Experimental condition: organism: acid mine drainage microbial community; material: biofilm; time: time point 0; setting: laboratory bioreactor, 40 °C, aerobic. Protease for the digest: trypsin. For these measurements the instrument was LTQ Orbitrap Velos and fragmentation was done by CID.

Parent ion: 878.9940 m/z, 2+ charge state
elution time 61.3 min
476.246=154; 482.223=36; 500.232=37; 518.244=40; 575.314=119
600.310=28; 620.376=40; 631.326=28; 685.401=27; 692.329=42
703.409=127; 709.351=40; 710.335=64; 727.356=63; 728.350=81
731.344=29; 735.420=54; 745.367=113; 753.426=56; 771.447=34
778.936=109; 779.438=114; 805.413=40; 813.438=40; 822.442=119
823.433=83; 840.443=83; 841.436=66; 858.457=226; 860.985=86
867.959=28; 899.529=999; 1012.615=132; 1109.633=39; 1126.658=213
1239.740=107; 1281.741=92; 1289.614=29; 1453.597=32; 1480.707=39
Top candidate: ISSTELNIPVKVGSGQK [high]
PTMs: none | Elemental formula: C76H133N21O26 | Mass error: +0.2 ppm | Explained intensity: 79% | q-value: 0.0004 | Neutral mass: 1755.973 Da | Stretches of unproven order: I1-S2, T4-E5, P9-V10, G13-K17
Peak assignments:
476.246: y5
500.232: b5-H2O
518.244: b5
575.314: y6
620.376: y12^2
631.326: b6
685.401: y7-H2O
703.409: y7
727.356: b7-H2O
728.350: b7-NH3
735.420: y14^2
745.367: b7
778.936: y15^2
779.438: y15^2 iso1
840.443: b8-H2O
841.436: b8-NH3
858.457: b8
899.529: y9
1012.615: y10
1109.633: y11-NH3
1126.658: y11
1239.740: y12
1281.741: b12